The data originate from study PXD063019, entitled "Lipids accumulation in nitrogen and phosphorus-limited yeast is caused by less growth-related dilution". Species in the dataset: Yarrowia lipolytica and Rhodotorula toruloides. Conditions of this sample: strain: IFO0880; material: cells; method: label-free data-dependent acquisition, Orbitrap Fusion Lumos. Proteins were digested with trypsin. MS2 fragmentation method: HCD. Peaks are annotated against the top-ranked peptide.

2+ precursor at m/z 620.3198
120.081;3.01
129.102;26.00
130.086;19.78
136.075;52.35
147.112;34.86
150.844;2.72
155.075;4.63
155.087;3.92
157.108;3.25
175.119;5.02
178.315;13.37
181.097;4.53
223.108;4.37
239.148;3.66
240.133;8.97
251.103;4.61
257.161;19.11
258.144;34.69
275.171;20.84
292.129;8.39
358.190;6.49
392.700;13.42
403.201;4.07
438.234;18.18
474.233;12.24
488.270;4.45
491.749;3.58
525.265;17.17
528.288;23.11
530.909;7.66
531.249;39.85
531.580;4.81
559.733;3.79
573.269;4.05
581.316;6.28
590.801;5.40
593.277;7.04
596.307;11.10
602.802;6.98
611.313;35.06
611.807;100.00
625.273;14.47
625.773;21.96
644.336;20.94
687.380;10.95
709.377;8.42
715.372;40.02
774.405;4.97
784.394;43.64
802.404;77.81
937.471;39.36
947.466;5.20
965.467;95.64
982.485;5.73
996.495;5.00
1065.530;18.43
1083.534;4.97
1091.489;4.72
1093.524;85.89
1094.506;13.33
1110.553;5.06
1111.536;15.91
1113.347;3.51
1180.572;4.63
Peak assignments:
- 147.112: y1 +K
- 275.171: y2 +Q
- 438.234: y3 +Y
- 525.265: y4 +S
- 596.307: y5 +A
- 996.495: y9
- 1083.534: y10 +S
- 531.249: b5
- 644.336: b6 +L
- 715.372: b7 +A
- 358.190: b7++
- 802.404: b8 +S
- 965.467: b9 +Y
- 1093.524: b10 +Q
- 129.102: y1-H2O
- 130.086: y1-NH3
- 257.161: y2-H2O
- 258.144: y2-NH3
- 1065.530: y10-H2O
- 784.394: b8-H2O
- 392.700: b8-H2O++
- 947.466: b9-H2O
- 474.233: b9-H2O++
- 687.380: a7
- 774.405: a8
- 937.471: a9
- 611.313: precursor-H2O++
- 611.807: precursor-NH3++
- 223.108: internal SY-CO
- 251.103: internal SY
- 292.129: internal YQ
- 136.075: imm Y
ID: RSTGELASYQK - 0.99
Formula: C52H86N16O19
Error: -0.4 ppm
Measured neutral mass: 1238.625 Da
Residues the ladder does not order: T3-E5